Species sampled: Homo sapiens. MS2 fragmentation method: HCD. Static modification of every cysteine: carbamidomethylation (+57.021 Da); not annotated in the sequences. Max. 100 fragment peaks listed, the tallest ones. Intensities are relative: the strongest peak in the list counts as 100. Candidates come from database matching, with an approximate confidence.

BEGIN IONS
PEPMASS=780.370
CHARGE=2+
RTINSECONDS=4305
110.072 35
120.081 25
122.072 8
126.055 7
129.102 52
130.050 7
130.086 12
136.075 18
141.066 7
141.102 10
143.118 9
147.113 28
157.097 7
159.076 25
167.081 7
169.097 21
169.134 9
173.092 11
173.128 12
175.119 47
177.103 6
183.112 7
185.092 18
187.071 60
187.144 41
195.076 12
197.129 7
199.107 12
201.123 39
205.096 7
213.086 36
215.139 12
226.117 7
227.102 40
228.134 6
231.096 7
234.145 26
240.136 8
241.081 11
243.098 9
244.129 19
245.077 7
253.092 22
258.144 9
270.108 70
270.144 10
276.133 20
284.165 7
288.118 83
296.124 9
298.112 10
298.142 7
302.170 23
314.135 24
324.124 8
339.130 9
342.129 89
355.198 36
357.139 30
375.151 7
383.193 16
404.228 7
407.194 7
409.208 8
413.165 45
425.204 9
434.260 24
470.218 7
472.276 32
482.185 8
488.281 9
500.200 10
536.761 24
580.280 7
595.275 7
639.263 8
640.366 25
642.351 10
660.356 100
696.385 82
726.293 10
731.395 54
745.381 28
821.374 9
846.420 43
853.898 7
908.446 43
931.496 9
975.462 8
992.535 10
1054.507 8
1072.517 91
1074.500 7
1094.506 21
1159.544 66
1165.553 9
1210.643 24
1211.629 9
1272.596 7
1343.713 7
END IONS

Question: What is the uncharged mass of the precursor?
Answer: By the relation M = (m/z − 1.00728) × 2, M is 1558.725 Da.

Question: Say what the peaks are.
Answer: 129.102 (y1-18), 130.086 (y1-17), 147.113 (y1), 159.076 (a2), 187.071 (b2), 234.145 (y2), 270.108 (b3-18), 288.118 (b3), 296.124 (internal SPE-18), 298.142 (internal APE), 302.170 (internal TIS), 314.135 (internal SPE), 342.129 (internal PED), 383.193 (b4-18), 413.165 (internal PEDA), 434.260 (y4), 536.761 (y10^2), 580.280 (y11^2), 639.263 (internal PEDAPE), 642.351 (y6-18), 660.356 (y6), 731.395 (y7), 846.420 (y8), 975.462 (y9), 1054.507 (y10-18), 1072.517 (y10), 1159.544 (y11)

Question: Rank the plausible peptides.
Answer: GETISPEDAPESISK
Assignment confidence: 0.90

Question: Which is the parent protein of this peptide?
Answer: Cleavage stimulation factor subunit 2 (CSTF2, P33240), residues 116 to 130.

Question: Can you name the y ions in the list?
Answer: y1, y2, y4, y6, y7, y8, y9, y10 and y11.